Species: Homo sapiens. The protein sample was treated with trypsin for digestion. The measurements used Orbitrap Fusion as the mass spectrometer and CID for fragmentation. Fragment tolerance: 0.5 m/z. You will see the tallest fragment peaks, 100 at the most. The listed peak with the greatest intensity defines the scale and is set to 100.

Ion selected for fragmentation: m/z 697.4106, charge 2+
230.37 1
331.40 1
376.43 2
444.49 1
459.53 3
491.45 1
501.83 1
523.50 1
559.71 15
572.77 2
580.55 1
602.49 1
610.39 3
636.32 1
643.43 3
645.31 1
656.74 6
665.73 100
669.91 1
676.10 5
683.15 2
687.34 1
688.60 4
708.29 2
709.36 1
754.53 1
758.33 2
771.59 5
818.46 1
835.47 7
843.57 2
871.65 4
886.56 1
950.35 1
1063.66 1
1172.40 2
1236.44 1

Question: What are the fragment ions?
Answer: {"559.71": "b3", "835.47": "y5", "688.60": "prec-H2O^2+", "871.65": "b6", "376.43": "y1", "843.57": "a6", "758.33": "b5"}

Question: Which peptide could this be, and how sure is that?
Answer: (+229.16)-TLDQAIM(+15.99)K(+229.16) [99%]

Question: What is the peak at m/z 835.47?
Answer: The peak at m/z 835.47 is y5: the last 5 residues (QAIMK), charge 1+.